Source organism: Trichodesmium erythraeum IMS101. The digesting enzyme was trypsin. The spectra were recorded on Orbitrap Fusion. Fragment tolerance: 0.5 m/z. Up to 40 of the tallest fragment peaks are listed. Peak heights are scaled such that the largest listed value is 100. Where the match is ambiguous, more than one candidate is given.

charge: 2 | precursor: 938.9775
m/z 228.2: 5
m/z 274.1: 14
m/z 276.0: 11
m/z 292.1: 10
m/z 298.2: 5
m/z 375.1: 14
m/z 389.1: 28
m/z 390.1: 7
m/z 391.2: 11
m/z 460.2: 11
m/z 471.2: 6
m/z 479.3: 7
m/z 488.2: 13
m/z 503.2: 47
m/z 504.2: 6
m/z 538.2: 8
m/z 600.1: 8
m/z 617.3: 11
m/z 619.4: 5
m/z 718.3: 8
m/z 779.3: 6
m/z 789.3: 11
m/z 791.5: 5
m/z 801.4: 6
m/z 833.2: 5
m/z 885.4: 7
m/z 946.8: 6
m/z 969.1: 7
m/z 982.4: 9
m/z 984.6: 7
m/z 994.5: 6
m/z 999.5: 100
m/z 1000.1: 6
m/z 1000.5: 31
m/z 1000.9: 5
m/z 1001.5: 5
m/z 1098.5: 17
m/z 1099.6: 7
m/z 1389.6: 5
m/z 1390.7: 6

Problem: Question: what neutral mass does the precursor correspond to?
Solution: 1875.940 Da, calculated as (m/z − 1.00728) × 2.

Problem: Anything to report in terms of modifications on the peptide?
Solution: Yep: carbamidomethylation on C2.

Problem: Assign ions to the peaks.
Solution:
b2 274.1
b3 389.1
b3 13C 390.1
a4 460.2
b4-NH3 471.2
b4 488.2
y5 503.2
y5 13C 504.2
y6 617.3
y7 718.3
b6 779.3
y8 789.3
y9-NH3 885.4
y10-NH3 982.4
y10 999.5
y11 1098.5
y11 13C 1099.6
y13 1389.6

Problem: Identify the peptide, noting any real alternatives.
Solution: {"LC(cam)DVYQVPLATNPSTAK": 0.99}

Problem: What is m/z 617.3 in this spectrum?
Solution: The peak at m/z 617.3 comes from y6, that is, the last 6 residues (NPSTAK), charge 1+.